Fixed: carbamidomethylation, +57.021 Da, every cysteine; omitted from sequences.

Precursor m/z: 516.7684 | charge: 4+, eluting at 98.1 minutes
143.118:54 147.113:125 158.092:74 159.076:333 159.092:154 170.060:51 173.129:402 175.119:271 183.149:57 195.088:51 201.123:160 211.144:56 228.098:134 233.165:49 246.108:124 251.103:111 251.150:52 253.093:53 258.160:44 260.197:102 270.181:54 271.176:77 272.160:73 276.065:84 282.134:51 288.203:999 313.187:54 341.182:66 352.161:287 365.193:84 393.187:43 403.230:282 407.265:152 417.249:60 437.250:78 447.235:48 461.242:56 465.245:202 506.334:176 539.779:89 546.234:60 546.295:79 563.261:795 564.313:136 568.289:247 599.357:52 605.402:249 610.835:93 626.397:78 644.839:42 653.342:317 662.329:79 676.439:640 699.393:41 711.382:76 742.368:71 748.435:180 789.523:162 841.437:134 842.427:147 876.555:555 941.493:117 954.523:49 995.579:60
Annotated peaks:
m/z 175.119: y1
m/z 288.203: y2
m/z 403.230: y3
m/z 563.261: y4
m/z 282.134: y4^2
m/z 662.329: y5
m/z 352.161: b3
m/z 465.245: b4
m/z 564.313: b5
m/z 711.382: b6
m/z 842.427: b7
m/z 941.493: b8
m/z 539.779: b9^2
m/z 568.289: b10^2
m/z 653.342: b12^2
m/z 158.092: y1-NH3
m/z 271.176: y2-NH3
m/z 546.234: y4-NH3
m/z 447.235: b4-H2O
m/z 437.250: a4
m/z 195.088: internal HG
m/z 251.150: internal HL
m/z 253.093: internal DH
m/z 276.065: internal CD
m/z 365.193: internal HGIG
Best candidate: VDHLVFMVHGIGPVCDLR - 0.99
Modified residues: only the fixed ones
Error: +0.0 ppm
Matched intensity: 48%
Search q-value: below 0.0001
Protein: SEC23 interacting protein (sec23ip, A0A8C4E8B8)
Protein's organism: Dicentrarchus labrax
Observed mass: 2063.044 Da
Order not shown by the fragments: V1-H3, I11-G12

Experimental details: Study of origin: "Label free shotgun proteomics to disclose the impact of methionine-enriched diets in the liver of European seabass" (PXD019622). This one is from Dicentrarchus labrax. Recorded for this sample: material: liver; time: 85 days of feeding. Proteins were subjected to digestion with trypsin. Analysis was carried out on Q Exactive.